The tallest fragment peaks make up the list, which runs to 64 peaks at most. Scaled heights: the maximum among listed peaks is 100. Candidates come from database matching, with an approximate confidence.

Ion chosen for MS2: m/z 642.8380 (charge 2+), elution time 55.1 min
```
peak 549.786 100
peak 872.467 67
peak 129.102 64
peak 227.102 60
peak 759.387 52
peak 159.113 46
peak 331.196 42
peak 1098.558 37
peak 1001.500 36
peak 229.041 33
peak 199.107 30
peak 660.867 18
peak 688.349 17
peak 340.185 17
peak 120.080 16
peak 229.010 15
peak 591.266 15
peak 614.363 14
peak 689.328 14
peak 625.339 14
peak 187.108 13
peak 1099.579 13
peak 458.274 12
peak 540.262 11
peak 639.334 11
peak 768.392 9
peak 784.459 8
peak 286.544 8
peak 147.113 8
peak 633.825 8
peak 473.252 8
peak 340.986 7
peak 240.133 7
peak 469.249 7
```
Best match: SVPEIAEVEPSK (prob. 0.99)
Formula: C56H93N13O21; Theoretical neutral mass: 1283.6609 Da; Error: +0.4 ppm; Explained intensity: 74%; Bonds covered: 7 of 11; From protein: Microtubule-associated protein 2 (MAP2, P11137); Cleavage: one end was not made by the enzyme; Order not shown by the fragments: S1-V2, E7-E9, P10-S11
Marked peaks: y1 = 147.113, y3 = 331.196, y6 = 688.349, y7 = 759.387, y8 = 872.467, y9 = 1001.500, y10 = 1098.558, y10^2 = 549.786, b2 = 187.108, y1-H2O = 129.102, a2 = 159.113, prec-H2O^2 = 633.825, int(PE-CO) = 199.107, int(PE) = 227.102, int(PEI) = 340.185, int(PEIAE) = 540.262, int(PEIAEV) = 639.334

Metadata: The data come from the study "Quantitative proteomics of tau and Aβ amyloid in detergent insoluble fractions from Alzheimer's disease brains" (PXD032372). Organism(s): Homo sapiens. Experimental condition: material: frontal cortex; clinical group: Alzheimer's disease. The digest was prepared with Lys-N. Acquisition details: instrument Orbitrap Eclipse, fragmentation HCD.